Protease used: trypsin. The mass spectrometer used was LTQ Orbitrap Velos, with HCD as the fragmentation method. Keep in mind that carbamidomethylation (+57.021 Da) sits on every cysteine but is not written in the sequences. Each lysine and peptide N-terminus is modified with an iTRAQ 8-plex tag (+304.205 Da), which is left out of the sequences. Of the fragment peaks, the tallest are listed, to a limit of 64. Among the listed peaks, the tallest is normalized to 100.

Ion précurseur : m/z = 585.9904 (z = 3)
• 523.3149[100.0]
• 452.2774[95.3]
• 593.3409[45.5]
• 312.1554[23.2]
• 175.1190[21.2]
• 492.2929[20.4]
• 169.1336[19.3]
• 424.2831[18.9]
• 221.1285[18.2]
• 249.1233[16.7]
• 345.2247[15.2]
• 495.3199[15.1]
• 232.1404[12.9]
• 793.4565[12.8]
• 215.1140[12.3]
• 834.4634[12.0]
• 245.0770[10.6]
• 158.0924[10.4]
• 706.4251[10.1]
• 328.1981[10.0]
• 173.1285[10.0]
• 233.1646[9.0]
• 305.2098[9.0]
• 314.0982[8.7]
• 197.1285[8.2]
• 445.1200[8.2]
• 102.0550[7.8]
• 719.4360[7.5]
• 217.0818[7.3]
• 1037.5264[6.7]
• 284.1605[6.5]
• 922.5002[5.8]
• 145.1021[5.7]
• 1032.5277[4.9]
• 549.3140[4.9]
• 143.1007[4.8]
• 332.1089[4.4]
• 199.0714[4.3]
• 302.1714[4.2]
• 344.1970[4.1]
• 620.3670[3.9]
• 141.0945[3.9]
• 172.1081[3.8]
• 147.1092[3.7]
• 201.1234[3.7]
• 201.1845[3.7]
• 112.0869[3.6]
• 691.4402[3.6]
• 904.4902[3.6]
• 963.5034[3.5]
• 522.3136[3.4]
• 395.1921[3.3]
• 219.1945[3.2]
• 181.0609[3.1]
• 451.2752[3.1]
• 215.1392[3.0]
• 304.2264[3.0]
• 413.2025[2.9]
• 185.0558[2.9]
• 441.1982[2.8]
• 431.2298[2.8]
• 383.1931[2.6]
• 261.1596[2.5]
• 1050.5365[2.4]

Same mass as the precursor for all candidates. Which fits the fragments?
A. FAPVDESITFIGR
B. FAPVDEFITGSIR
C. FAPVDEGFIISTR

A = FAPVDESITFIGR.

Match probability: 99%
Fragment ions: 175.1190: y1 | 232.1404: y2 | 345.2247: y3 | 492.2929: y4 | 593.3409: y5 | 706.4251: y6 | 793.4565: y7 | 922.5002: y8 | 1037.5264: y9 | 452.2774: b1 | 523.3149: b2 | 620.3670: b3 | 719.4360: b4 | 834.4634: b5 | 963.5034: b6 | 1050.5365: b7 | 158.0924: y1-NH3 | 215.1140: y2-NH3 | 328.1981: y3-NH3 | 904.4902: y8-H2O | 1032.5277: b7-H2O | 424.2831: a1 | 495.3199: a2 | 691.4402: a4 | 169.1336: int PV-CO | 173.1285: int SI-CO | 197.1285: int PV | 199.0714: int ES-H2O | 201.1234: int SI | 215.1392: int IT | 217.0818: int ES | 221.1285: int TF-CO | 233.1646: int FI-CO | 245.0770: int DE | 249.1233: int TF | 261.1596: int FI | 284.1605: int SIT-H2O | 302.1714: int SIT | 312.1554: int PVD | 314.0982: int DES-H2O | 332.1089: int DES | 383.1931: int APVD | 441.1982: int PVDE | 102.0550: imm E | 112.0869: imm R-NH3 | 305.2098: whole tag